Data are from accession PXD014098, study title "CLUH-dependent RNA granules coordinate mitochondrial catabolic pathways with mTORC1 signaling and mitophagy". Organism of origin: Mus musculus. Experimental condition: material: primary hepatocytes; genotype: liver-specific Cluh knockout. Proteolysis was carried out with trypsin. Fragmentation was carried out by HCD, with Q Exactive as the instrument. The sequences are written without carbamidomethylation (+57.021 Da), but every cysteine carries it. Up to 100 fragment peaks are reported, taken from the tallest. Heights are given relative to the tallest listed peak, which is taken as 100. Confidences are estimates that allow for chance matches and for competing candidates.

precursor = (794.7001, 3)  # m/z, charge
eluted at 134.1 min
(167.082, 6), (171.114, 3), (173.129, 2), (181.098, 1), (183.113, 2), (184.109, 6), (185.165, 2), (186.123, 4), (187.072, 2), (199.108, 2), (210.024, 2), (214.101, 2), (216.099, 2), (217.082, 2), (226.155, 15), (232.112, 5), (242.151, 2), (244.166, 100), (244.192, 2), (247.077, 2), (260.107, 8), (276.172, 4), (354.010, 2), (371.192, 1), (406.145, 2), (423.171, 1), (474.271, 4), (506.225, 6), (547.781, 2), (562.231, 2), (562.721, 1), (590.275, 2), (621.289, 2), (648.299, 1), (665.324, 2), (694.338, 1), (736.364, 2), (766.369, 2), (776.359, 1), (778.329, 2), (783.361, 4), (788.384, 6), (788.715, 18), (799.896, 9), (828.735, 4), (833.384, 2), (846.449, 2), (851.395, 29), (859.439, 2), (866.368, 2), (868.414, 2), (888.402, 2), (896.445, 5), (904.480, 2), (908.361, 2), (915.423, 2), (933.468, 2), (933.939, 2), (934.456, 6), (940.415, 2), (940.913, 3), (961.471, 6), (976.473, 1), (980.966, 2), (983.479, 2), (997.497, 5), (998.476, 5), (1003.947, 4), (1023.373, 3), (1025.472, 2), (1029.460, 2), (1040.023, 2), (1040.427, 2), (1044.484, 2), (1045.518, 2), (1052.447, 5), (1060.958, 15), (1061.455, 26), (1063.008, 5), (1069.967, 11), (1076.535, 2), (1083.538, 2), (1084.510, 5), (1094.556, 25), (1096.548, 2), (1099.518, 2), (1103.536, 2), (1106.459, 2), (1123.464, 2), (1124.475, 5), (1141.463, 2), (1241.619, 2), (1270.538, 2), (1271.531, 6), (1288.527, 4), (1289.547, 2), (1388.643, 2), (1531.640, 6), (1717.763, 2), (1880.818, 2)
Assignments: y2 = 244.17 | b18-17^2 = 1061.46 | y9 = 1094.56 | y2-18 = 226.16 | b18-18^2 = 1060.96 | b18^2 = 1069.97 | b2 = 260.11 | KFDD internal = 506.23 | y7 = 896.45 | y8 = 997.50 | a2 = 232.11 | PTFK internal = 474.27 | FK internal = 276.17 | GK internal = 186.12 | b11 = 1288.53 | b17-17^2 = 1003.95 | PT-28 internal = 171.11 | y9^2 = 547.78 | b10-18 = 1123.46 | y9-18 = 1076.54 | b11-18 = 1270.54 | b5-18 = 590.28 | y14 = 1717.76 | PTFKFD internal = 736.36 | b9 = 1040.43 | GE internal = 187.07 | b10 = 1141.46 | b10-18^2 = 562.23 | b3-17 = 406.15 | y10 = 1241.62 | b8-17 = 908.36 | y5 = 621.29 | PT internal = 199.11 | MD internal = 247.08 | DT internal = 217.08 | b10-17^2 = 562.72 | PT-18 internal = 181.10 | b3 = 423.17
Putative peptide: QMYGKGEMDTFPTFKFDDPK, high, 99%
Error: +3.2 ppm
Bonds covered: 10 of 19
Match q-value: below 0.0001
Source protein: ATP synthase peripheral stalk subunit F6, mitochondrial (Atp5pf, P97450)
Species: Mus musculus
Precursor neutral mass: 2381.078 Da
Order not shown by the fragments: Q1-M2, G4-G6, E7-D9, F14-K15, F16-D18, P19-K20